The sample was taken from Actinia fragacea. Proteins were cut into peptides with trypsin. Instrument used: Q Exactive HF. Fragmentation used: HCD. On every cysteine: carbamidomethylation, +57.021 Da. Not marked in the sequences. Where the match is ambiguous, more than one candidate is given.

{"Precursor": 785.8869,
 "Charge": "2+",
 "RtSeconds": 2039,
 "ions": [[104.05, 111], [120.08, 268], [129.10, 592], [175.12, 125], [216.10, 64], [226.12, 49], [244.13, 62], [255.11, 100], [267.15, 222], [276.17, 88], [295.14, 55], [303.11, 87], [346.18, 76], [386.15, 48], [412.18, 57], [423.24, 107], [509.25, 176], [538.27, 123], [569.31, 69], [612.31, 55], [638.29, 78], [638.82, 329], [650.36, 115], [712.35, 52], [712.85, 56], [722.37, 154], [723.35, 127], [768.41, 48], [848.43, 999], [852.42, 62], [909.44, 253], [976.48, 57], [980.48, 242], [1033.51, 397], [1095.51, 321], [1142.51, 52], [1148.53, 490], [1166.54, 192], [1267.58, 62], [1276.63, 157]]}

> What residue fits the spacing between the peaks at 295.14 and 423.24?
A residue mass of 128.09, that of lysine (K), matches the observed gap of 128.10.

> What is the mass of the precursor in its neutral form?
The m/z less the proton mass (1.00728), all multiplied by 2, is 1569.759 Da.

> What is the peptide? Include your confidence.
FFKDGQPLEYGGGR (0.99)

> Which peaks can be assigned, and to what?
120.08 = imm F, 175.12 = y1, 226.12 = int QP, 244.13 = int KD, 267.15 = a2, 276.17 = int FK, 295.14 = b2, 346.18 = y4, 423.24 = b3, 509.25 = y5, 538.27 = b4, 638.29 = y6, 638.82 = y12 2+, 712.35 = y13 2+, 712.85 = y13 2+ isotope, 723.35 = b6, 848.43 = y8, 976.48 = y9, 1033.51 = y10, 1148.53 = y11, 1276.63 = y12
Probable co-eluting peptide: MGNTADAGSDNITFR, 2+, precursor 785.35. Ions: 303.11 = b3, 650.36 = y5, 852.42 = y7, 909.44 = y8, 980.48 = y9, 1095.51 = y10, 1166.54 = y11, 1267.58 = y12